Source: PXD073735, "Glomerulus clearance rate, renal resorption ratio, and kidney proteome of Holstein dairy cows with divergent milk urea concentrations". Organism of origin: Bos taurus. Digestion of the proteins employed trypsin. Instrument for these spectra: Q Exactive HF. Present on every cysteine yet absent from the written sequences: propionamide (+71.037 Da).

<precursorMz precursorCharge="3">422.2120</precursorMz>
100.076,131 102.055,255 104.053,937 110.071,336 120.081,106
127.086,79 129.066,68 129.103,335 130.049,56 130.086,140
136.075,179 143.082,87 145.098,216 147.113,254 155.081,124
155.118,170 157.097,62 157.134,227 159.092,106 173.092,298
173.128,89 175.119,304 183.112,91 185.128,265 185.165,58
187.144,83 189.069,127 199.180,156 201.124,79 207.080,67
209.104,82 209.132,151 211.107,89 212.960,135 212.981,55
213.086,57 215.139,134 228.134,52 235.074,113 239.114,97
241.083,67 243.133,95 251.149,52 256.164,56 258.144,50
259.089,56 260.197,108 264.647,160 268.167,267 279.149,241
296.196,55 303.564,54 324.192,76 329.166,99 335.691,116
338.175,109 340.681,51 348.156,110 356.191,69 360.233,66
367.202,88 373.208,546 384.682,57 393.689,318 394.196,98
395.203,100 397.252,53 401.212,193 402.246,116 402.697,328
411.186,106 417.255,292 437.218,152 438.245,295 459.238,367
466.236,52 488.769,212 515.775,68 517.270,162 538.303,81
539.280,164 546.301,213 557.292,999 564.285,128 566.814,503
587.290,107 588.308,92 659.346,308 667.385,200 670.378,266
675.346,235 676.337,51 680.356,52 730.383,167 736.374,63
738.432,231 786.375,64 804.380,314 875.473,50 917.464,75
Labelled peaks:
- y1 +R, 175.119
- y3 +GK, 360.233
- y4 +G, 417.255
- y4 2+, 209.132
- y5 +E, 546.301
- y6 +E, 675.346
- y6 2+, 338.175
- y7 +E, 804.380
- y7 2+, 402.697
- y8 +I, 917.464
- y8 2+, 459.238
- y9 2+ +L, 515.775
- b2 +M[Oxidation]S, 235.074
- b3 +L, 348.156
- y5-H2O 2+, 264.647
- y6-H2O 2+, 329.166
- y7-H2O, 786.375
- y7-H2O 2+, 393.689
- a2, 207.080
- immonium E, 102.055
- immonium M, 104.053
Likeliest peptide: M[Oxidation]SLIEEEGGKR (almost certain, 99%)
Calculated mass: 1263.6129 Da | Mass error: +1.0 ppm | Share of listed intensity explained: 28% | Bond coverage: 8 of 10 | Protein: Glycogen phosphorylase, liver form (PYGL, Q0VCM4) | Location: 429-439 | Measured neutral mass: 1263.614 Da